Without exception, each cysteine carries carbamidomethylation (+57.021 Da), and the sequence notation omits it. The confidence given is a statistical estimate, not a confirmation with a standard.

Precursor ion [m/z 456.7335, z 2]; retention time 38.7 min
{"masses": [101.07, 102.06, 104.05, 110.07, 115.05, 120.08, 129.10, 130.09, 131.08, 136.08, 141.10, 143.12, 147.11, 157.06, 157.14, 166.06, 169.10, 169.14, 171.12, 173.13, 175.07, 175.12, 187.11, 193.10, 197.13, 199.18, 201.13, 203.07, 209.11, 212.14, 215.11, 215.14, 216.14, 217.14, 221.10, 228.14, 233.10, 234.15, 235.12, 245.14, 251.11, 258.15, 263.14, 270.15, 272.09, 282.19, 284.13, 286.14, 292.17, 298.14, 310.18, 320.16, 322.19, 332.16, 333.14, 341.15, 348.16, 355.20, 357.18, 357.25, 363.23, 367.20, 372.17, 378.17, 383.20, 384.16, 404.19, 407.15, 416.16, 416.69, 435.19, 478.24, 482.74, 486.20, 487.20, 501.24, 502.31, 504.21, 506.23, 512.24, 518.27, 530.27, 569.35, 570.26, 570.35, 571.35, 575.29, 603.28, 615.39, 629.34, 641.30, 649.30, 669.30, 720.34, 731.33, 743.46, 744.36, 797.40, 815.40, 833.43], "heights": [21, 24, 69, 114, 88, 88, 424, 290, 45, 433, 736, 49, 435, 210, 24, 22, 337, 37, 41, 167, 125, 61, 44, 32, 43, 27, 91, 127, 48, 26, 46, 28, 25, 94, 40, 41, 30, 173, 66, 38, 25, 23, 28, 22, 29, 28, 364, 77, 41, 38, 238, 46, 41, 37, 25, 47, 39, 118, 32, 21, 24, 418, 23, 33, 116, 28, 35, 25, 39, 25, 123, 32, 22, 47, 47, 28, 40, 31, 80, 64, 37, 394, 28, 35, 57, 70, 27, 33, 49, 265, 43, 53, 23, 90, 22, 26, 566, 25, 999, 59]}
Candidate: PADVYGYK
Chance of being right: 0.99
Chemical formula: C43H61N9O13
Matched intensity: 65%
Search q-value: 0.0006
Observed mass: 911.452 Da
Termini: one end was not made by the enzyme
Order taken from the database: none
Fragment ions:
* 147.11 = y1
* 310.18 = y2
* 367.20 = y3
* 530.27 = y4
* 629.34 = y5
* 744.36 = y6
* 815.40 = y7
* 169.10 = b2
* 284.13 = b3
* 383.20 = b4
* 603.28 = b6
* 129.10 = y1-H2O
* 130.09 = y1-NH3
* 292.17 = y2-H2O
* 797.40 = y7-H2O
* 141.10 = a2
* 355.20 = a4
* 575.29 = a6
* 187.11 = internal-DV-CO
* 193.10 = internal-YG-CO
* 215.11 = internal-DV
* 221.10 = internal-YG
* 263.14 = internal-VY
* 286.14 = internal-ADV
* 320.16 = internal-VYG
* 378.17 = internal-DVY
* 435.19 = internal-DVYG
* 136.08 = imm. Y

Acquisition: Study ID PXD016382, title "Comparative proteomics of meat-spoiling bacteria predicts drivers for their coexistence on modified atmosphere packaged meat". Five meat-spoiling bacteria (Brochothrix thermosphacta and four lactic acid bacteria of the genera Carnobacterium and Leuconostoc) were grown in a meat simulation medium under constant aeration with air, 100% N2, 30% CO2/70% O2 or 30% CO2/70% N2. The study asks how oxygen and carbon dioxide reshape each species' proteome, using label-free quantitative proteomics of exponential-phase cells from triplicate cultures. The sample: material: bacterial cells; medium: meat simulation medium; time: exponential growth phase. The proteins were cleaved with trypsin. Fragmentation was carried out by HCD, with Q Exactive HF-X as the instrument.